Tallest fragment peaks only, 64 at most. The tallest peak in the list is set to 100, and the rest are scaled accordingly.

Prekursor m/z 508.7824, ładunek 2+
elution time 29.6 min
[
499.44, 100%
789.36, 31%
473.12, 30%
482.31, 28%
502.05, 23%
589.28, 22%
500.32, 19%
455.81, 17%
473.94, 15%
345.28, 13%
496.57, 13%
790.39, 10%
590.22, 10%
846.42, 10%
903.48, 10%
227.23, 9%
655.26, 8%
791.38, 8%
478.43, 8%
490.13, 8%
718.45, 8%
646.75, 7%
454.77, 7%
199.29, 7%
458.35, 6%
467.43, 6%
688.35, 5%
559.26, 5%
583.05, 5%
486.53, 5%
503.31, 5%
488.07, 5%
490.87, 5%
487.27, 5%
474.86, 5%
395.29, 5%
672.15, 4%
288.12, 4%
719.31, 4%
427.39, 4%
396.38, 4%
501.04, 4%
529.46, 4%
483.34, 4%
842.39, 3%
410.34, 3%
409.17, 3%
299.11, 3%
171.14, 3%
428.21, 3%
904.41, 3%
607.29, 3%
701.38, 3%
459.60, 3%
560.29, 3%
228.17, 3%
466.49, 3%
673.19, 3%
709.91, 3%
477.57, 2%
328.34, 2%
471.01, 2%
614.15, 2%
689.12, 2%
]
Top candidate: IGGAEMLGLR - 99%
Modified residues: none | Calculated monoisotopic mass: 1015.5485 Da | Cleavages seen: 9 of 9 | Source protein: Nickel import system ATP-binding protein NikD (B2M23_01780, A0AAC9QRR8) | Observed mass: 1015.550 Da
Peak identities: b2+ 171.14, b3+ 228.17, y2+ 288.12, b4+ 299.11, y3+ 345.28, y4+ 458.35, precursor-H2O++ 499.44, b6+ 559.26, y5+ 589.28, y5+ isotope 590.22, y6+ 718.45, y6+ isotope 719.31, y7+ 789.36, y7+ isotope 790.39, b9+ 842.39, y8+ 846.42, y9+ 903.48, y9+ isotope 904.41

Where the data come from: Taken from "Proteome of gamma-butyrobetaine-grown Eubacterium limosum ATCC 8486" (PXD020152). Sample origin: Eubacterium limosum. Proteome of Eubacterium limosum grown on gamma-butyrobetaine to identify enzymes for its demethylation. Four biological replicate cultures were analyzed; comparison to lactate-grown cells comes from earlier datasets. Peptides were generated by digestion with trypsin. Acquisition was done on Orbitrap Fusion. Expect fragment mass errors of up to 0.5 m/z.